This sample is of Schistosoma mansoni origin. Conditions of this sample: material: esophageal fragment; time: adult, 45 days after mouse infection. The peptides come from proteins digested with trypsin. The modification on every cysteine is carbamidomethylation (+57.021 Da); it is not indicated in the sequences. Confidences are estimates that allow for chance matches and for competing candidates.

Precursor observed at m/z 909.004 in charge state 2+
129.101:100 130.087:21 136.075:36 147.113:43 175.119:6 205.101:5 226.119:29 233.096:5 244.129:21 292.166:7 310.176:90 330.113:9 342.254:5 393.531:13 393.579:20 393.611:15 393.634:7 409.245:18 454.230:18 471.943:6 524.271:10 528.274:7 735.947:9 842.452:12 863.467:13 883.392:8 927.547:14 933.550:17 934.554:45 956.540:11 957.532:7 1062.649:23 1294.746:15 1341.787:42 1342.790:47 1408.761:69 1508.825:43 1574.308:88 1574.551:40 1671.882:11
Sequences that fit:
- MTDKPLRIPLQDVYK, 99%
Molecular formula: C82H137N21O23S | Calculated mass: 1815.9917 Da | Explained intensity: 54% | Bond coverage: 7 of 14 | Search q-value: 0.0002
Ions assigned:
  147.11 y1+
  310.18 y2+
  409.25 y3+
  524.27 y4+
  1341.79 y11+
  233.10 b2+
  842.45 b7+
  1408.76 b12+
  129.10 y1-H2O+
  130.09 y1-NH3+
  292.17 y2-H2O+
  957.53 y8-H2O+
  330.11 b3-H2O+
  205.10 a2+
  454.23 PLQD internal
  136.08 Imm-Y
  1342.79 y11+ isotope